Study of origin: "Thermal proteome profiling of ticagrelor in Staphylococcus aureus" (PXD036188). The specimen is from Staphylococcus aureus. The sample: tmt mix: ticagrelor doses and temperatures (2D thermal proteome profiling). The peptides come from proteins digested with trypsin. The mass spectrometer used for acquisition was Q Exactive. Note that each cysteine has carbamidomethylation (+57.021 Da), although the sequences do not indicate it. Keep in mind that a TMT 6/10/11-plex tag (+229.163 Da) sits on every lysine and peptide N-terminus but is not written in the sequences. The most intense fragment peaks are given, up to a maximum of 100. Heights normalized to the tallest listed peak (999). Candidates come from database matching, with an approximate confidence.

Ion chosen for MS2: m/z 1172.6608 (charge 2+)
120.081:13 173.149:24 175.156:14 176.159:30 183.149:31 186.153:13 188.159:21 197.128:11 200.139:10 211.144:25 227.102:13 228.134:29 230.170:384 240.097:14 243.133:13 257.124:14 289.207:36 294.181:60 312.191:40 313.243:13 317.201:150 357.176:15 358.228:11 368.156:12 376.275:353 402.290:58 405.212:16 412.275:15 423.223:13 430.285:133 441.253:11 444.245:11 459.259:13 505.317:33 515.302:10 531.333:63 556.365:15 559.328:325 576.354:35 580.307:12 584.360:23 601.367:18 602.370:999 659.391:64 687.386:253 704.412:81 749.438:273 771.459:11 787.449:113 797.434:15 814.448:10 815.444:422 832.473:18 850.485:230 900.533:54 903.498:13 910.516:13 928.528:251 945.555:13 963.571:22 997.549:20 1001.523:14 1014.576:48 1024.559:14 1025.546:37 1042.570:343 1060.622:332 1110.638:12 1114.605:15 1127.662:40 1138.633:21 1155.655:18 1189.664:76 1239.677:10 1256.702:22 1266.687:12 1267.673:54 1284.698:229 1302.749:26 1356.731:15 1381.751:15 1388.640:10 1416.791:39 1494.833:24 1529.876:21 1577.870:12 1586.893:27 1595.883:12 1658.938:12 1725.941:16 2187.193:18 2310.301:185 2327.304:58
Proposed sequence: SLEQQLNIEPITFPEK (secure)
Error: -0.9 ppm; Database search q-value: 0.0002; Observed mass: 2343.307 Da; Residues whose order the peaks leave open: none
Labelled peaks:
* 376.275 = y1
* 505.317 = y2
* 602.370 = y3
* 749.438 = y4
* 850.485 = y5
* 963.571 = y6
* 1060.622 = y7
* 1189.664 = y8
* 1302.749 = y9
* 1416.791 = y10
* 1529.876 = y11
* 317.201 = b1
* 430.285 = b2
* 559.328 = b3
* 687.386 = b4
* 815.444 = b5
* 928.528 = b6
* 1042.570 = b7
* 1155.655 = b8
* 1284.698 = b9
* 1381.751 = b10
* 1494.833 = b11
* 1595.883 = b12
* 584.360 = y3-H2O
* 832.473 = y5-H2O
* 945.555 = y6-H2O
* 412.275 = b2-H2O
* 797.434 = b5-H2O
* 910.516 = b6-H2O
* 1024.559 = b7-H2O
* 1025.546 = b7-NH3
* 1138.633 = b8-NH3
* 1266.687 = b9-H2O
* 1267.673 = b9-NH3
* 1577.870 = b12-H2O
* 289.207 = a1
* 402.290 = a2
* 531.333 = a3
* 659.391 = a4
* 787.449 = a5
* 900.533 = a6
* 1014.576 = a7
* 1127.662 = a8
* 1256.702 = a9
* 183.149 = int. PI-CO
* 200.139 = int. LN-CO
* 211.144 = int. PI
* 227.102 = int. EP
* 228.134 = int. LN
* 243.133 = int. LE
* 257.124 = int. QQ
* 294.181 = int. PIT-H2O
* 312.191 = int. PIT
* 357.176 = int. NIE
* 459.259 = int. PITF
* 120.081 = F immonium
* 230.170 = cleaved tag